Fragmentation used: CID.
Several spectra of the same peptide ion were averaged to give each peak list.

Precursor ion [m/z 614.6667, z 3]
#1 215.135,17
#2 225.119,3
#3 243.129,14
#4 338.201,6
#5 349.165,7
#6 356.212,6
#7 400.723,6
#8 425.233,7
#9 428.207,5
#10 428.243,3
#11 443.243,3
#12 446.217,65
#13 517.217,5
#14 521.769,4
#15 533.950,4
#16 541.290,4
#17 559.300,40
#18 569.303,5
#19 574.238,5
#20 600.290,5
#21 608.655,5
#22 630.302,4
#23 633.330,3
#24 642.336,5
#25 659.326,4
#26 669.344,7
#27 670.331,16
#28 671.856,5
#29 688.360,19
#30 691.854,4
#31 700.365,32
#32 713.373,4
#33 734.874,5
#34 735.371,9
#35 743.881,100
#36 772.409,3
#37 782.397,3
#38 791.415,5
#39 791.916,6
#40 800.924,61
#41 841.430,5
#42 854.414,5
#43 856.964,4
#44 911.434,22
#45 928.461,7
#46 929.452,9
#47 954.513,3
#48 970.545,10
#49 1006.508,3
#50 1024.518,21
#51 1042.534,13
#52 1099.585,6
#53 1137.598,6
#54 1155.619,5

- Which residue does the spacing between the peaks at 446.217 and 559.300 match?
  Difference 113.083, in line with leucine or isoleucine (L/I) (residue mass 113.084).

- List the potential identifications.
  ELLSGDKEGLLQLPSDK
Estimated confidence: 99%
Not ruled out: none

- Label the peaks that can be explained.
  [(215.135, "a2"), (225.119, "b2-H2O"), (243.129, "b2"), (338.201, "b3-H2O"), (349.165, "y3"), (356.212, "b3"), (400.723, "y7 2+"), (425.233, "b4-H2O"), (428.207, "y4-H2O"), (428.243, "int(KEGL)"), (443.243, "b4"), (446.217, "y4"), (521.769, "b10 2+"), (533.950, "y15 3+"), (541.290, "y5-H2O"), (559.300, "y5"), (569.303, "b11-H2O 2+"), (608.655, "p-H2O 3+"), (633.330, "b12-H2O 2+"), (642.336, "b12 2+"), (669.344, "y6-H2O"), (670.331, "y6-NH3"), (671.856, "y12 2+"), (691.854, "y13-NH3 2+"), (700.365, "y13 2+"), (734.874, "y14-H2O 2+"), (735.371, "y14-NH3 2+"), (743.881, "y14 2+"), (782.397, "b15-NH3 2+"), (791.415, "y15-H2O 2+"), (791.916, "y15-NH3 2+"), (854.414, "b8-H2O"), (856.964, "y16 2+"), (911.434, "b9-H2O"), (929.452, "b9"), (970.545, "y9"), (1024.518, "b10-H2O"), (1042.534, "b10"), (1099.585, "y10"), (1137.598, "b11-H2O"), (1155.619, "b11")]